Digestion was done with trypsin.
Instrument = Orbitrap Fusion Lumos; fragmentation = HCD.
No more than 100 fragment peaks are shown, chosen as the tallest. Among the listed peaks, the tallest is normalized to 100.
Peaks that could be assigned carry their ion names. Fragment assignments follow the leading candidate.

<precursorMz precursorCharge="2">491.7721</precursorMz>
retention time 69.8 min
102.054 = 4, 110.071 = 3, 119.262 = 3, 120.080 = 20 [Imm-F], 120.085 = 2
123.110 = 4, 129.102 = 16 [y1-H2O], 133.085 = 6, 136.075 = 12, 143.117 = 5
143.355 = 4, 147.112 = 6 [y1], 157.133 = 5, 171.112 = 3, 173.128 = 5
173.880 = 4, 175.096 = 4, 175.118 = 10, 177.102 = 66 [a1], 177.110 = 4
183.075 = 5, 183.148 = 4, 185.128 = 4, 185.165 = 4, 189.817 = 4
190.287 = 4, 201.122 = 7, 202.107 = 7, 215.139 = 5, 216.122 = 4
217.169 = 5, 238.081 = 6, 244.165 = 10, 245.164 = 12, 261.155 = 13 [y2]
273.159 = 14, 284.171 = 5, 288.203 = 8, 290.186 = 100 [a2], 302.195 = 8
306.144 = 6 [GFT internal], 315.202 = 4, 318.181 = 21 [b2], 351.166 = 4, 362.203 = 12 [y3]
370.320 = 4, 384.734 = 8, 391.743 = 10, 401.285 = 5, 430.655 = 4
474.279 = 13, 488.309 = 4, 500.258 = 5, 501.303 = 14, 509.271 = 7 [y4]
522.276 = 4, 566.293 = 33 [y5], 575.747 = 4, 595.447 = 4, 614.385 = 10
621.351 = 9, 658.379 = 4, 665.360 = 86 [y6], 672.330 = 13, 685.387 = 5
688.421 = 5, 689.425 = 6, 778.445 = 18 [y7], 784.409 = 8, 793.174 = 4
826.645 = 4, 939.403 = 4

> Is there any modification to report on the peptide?
Modified: yes (carbamidomethylation on the N-terminus).

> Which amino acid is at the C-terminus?
Lysine, written K.

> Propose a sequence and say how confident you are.
- [Carbamidomethyl]-FLVGFTNK (85%)
- something else (15%)

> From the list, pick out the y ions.
y1, y2, y3, y4, y5, y6 and y7.

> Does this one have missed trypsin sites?
Missed cleavages: none.

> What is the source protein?
Translocon-associated protein subunit alpha (SSR1, P43307), residues 103 to 110.

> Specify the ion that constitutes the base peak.
You are looking at a2 at m/z 290.186, which corresponds to the first 2 residues (FL), charge 1+, minus CO.